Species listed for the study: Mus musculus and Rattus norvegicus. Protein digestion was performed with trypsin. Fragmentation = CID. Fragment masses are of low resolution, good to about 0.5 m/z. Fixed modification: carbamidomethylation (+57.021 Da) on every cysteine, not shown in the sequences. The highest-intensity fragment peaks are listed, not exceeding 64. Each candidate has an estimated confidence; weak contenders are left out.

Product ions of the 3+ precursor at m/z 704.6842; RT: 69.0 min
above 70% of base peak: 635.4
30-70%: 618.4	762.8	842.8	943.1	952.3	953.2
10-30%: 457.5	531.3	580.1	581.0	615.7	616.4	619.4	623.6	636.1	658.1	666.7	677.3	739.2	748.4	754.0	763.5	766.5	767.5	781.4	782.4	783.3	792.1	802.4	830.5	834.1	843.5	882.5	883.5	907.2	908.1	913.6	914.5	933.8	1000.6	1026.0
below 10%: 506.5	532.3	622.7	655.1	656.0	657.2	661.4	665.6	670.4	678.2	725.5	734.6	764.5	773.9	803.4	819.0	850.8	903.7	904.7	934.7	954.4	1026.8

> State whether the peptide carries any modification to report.
No.

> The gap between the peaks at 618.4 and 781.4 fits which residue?
A gap of 163.0 fits tyrosine (Y), residue mass 163.1.

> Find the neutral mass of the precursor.
M = (m/z − 1.00728) × 3 = 2111.031 Da.

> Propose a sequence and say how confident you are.
LDAECGRPLFATYSGLWR (99%)

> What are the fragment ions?
531.3 y4, 618.4 y5, 781.4 y6, 882.5 y7, 762.8 y13²⁺, 842.8 y14²⁺, 907.2 y15²⁺, 802.4 b7, 615.7 b11²⁺, 532.3 y4 13C, 619.4 y5 13C, 782.4 y6 13C, 883.5 y7 13C

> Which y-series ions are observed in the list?
y4, y5, y6, y7, y13, y14 and y15.

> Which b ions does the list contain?
b7 and b11.

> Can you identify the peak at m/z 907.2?
m/z: 907.2 | Ion: y15²⁺ | Description: the last 15 residues (ECGRPLFATYSGLWR), charge 2+

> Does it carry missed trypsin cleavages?
None present.